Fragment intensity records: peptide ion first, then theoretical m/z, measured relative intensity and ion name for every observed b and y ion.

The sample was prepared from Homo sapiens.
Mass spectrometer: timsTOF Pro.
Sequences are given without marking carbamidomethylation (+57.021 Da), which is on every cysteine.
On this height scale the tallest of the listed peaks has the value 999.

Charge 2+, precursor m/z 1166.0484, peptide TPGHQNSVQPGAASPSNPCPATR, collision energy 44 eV
393.188 521 b4
521.247 456 b5
635.290 217 b6
701.340 217 y6
722.322 912 b7
821.390 890 b8
949.449 934 b9
999.468 825 y9
1086.500 217 y10
1157.537 239 y11
1245.597 652 b13
1382.648 478 y14
1510.707 999 y15
1696.807 478 y17

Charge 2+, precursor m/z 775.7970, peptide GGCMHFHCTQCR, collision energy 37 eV
275.081 390 b3
335.150 371 y2
406.121 476 b4
543.180 999 b5
564.256 314 y4
690.249 723 b6
724.286 504 y5
827.308 333 b7
861.345 247 y6
987.338 533 b8
1008.414 228 y7
1216.444 628 b10

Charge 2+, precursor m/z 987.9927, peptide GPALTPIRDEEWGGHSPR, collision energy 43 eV
226.119 999 b3
272.172 206 y2
359.204 793 y3
796.385 147 y7
921.515 147 b9
1054.470 764 y9

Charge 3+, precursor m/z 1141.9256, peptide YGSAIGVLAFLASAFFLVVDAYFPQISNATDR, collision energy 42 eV
379.161 118 b4
492.245 409 b5
501.254 936 y9++
549.267 236 b6
574.788 218 y10++
648.335 191 b7
656.320 372 y11++
663.306 363 y6
749.352 999 y13++
761.419 381 b8
832.456 345 b9
904.448 354 y8
979.525 509 b10
1001.501 790 y9
1092.609 472 b11
1148.569 291 y10
1223.126 436 y22++
1250.678 91 b13
1497.697 372 y13
1615.852 245 b16

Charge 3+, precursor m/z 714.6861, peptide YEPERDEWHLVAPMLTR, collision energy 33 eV
293.113 377 b2
309.176 710 y5++
519.300 899 y9++
612.340 455 y10++
617.344 999 y5
621.762 777 b9++
676.861 688 y11++
678.304 733 b10++
688.381 677 y6
727.839 833 b11++
763.357 611 b12++
787.449 555 y7
790.337 122 b6
812.425 289 y13++
876.946 544 y14++
900.534 921 y8
919.379 266 b7
925.473 755 y15++
1037.592 377 y9
1105.458 599 b8
1242.517 111 b9